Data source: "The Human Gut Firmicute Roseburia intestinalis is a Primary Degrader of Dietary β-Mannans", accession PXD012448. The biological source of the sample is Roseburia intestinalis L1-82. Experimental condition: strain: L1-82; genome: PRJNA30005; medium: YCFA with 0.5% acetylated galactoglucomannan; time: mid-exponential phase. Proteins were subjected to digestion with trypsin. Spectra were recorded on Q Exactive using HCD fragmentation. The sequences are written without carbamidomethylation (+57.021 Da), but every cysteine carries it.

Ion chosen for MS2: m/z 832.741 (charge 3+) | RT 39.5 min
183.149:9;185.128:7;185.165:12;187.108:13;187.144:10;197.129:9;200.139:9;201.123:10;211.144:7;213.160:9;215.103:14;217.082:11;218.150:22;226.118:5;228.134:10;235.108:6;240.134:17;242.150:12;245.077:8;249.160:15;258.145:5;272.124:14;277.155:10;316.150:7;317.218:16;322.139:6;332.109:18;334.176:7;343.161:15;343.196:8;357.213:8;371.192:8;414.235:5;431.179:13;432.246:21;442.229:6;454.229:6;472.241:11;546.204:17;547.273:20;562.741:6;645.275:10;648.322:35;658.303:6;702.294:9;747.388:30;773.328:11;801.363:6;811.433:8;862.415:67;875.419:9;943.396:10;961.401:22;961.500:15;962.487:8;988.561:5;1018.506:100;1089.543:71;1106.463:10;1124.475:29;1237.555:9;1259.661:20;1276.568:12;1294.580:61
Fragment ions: y2 (218.150) | y3 (317.218) | y4 (432.246) | y5 (547.273) | y6 (648.322) | y7 (747.388) | y8 (862.415) | y10 (1018.506) | y11 (1089.543) | b2 (258.145) | b3 (357.213) | b4 (472.241) | b10 (1124.475) | b10++ (562.741) | b11 (1237.555) | b12 (1294.580) | b17++ (875.419) | y2-H2O (200.139) | y2-NH3 (201.123) | y4-H2O (414.235) | y6-NH3++ (316.150) | b2-H2O (240.134) | b4-H2O (454.229) | b9-H2O (943.396) | b10-H2O (1106.463) | b12-H2O (1276.568) | internal IA (185.128) | internal VD-CO (187.108) | internal VD (215.103) | internal ES (217.082) | internal AGV (228.134) | internal AY (235.108) | internal GIA (242.150) | internal DE (245.077) | internal YL-CO (249.160) | internal GVD (272.124) | internal YL (277.155) | internal SAY (322.139) | internal DES (332.109) | internal YLG (334.176) | internal AGVD (343.161) | internal KVD (343.196) | internal GVDV (371.192) | internal VDES (431.179)
Suggested sequence: EKVDESDSAYLGIAGVDVTDDVAK (almost certain, 99%)
Mods: none
Monoisotopic mass: 2495.1915 Da
Intensity explained: 80%
Cleavages seen: 15 of 23
Taxon: Roseburia intestinalis
Observed mass: 2495.201 Da
Order taken from the database: E1-K2, E5-Y10, G15-V16, A23-K24